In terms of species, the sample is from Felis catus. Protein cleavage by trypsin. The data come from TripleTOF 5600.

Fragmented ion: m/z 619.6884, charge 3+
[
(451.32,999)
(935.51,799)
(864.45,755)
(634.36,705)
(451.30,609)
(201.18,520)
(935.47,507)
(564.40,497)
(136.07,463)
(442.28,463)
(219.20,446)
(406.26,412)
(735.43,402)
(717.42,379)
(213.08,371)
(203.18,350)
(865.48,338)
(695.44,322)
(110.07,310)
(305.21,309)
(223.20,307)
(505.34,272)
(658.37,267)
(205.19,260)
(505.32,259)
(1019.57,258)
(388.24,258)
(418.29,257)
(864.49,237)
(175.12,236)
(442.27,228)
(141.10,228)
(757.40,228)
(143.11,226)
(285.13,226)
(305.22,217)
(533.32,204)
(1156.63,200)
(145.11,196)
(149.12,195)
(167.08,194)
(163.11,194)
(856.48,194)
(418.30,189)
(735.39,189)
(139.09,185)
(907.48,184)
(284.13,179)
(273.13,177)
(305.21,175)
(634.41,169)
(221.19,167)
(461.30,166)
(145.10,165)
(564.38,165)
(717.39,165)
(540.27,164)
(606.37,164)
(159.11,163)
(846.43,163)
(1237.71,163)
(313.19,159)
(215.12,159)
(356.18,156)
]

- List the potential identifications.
  [+304.2054]-TVETEAVQMLK[+304.2054] (0.99)

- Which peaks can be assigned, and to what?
  whole tag 305.21, b1 406.26, y1 451.32, b2 505.34, y2 564.40, a3 606.37, b3 634.36, y3 695.44, y10-H2O 2+ 717.39, b4-H2O 717.42, b4 735.43, b5-H2O 846.43, b5 864.45, b6 935.51

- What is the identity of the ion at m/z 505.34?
  m/z 505.34 is due to b2, that is, the first 2 residues (TV), charge 1+.

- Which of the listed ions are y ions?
  y1, y2 and y3.

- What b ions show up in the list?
  b1, b2, b3, b4, b5 and b6.